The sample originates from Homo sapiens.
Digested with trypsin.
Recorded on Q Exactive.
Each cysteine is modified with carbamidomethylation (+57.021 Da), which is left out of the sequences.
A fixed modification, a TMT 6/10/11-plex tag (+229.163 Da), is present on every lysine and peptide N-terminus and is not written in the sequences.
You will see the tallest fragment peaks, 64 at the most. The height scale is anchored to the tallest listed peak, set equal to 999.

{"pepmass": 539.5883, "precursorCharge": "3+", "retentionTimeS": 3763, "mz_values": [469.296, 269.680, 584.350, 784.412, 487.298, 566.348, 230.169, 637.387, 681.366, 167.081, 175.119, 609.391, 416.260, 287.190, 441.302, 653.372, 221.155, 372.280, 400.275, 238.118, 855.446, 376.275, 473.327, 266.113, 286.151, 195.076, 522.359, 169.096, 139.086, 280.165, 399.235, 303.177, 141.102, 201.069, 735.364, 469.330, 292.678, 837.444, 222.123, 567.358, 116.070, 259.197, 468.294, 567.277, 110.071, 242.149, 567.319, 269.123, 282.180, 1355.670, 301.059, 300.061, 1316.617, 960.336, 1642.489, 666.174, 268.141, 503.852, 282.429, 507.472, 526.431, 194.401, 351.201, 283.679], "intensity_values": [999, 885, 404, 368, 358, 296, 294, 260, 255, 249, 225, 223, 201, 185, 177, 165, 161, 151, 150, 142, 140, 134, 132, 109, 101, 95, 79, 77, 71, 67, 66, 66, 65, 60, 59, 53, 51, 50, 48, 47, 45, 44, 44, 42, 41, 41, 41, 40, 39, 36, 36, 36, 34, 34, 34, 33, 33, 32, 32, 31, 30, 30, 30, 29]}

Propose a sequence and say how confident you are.
GLS[+79.9663]PAMS[+79.9663]PALQR (99%)

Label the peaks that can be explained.
- 175.119: y(1)
- 303.177: y(2)
- 416.260: y(3)
- 487.298: y(4)
- 584.350: y(5)
- 292.678: y(5)++
- 287.190: b(1)
- 400.275: b(2)
- 567.277: b(3)
- 735.364: b(5)
- 286.151: y(2)-NH3
- 399.235: y(3)-NH3
- 567.319: y(5)-NH3
- 653.372: y(6)-H3PO4
- 784.412: y(7)-H3PO4
- 855.446: y(8)-H3PO4
- 469.296: b(3)-H3PO4
- 566.348: b(4)-H3PO4
- 637.387: b(5)-H3PO4
- 259.197: a(1)
- 372.280: a(2)
- 141.102: internal-PA-CO
- 169.096: internal-PA
- 242.149: internal-LQ
- 282.180: internal-PAL
- 230.169: intact tag

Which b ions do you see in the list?
b1, b2, b3 and b5.

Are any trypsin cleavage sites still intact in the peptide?
Zero missed sites.

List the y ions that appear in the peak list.
y1, y2, y3, y4 and y5.